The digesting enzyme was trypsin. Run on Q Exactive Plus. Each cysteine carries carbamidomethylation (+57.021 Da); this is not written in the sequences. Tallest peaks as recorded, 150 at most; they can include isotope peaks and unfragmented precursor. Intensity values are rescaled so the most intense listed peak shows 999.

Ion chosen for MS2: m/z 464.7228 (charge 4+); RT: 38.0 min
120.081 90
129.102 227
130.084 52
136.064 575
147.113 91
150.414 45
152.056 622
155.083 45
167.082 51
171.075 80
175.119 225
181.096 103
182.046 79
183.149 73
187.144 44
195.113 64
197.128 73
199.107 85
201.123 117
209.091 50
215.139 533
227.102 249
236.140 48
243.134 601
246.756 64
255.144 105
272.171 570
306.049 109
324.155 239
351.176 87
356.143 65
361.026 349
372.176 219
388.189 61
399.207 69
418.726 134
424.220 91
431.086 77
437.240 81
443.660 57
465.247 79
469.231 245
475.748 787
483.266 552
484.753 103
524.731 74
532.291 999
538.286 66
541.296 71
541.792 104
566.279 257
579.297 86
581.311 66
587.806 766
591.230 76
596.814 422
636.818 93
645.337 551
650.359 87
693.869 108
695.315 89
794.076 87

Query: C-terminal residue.
Arginine (R).

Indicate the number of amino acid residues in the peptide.
Residue count: 15.

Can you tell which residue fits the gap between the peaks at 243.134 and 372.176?
Gap: 129.042 | Match: glutamate (E) | Residue mass: 129.043

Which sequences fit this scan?
LEEPPELNRQS(+79.97)PNPR (prob. 99%)

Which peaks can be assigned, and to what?
175.12 y1, 195.11 internal PP, 199.11 internal EP-28, 209.09 internal EP-18, 215.14 a2, 227.10 internal EP, 243.13 b2, 255.14 y2-17, 272.17 y2, 324.16 internal EPP, 356.14 internal EEP, 372.18 b3, 399.21 internal NRQ, 418.73 y7-98^2, 437.24 internal PPEL, 469.23 b4, 475.75 y8-98^2, 483.27 y4, 524.73 y8^2, 532.29 y9-98^2, 538.29 a5, 566.28 b5, 596.81 y10-98^2, 645.34 y11-98^2, 693.87 y12-98^2, 695.32 b6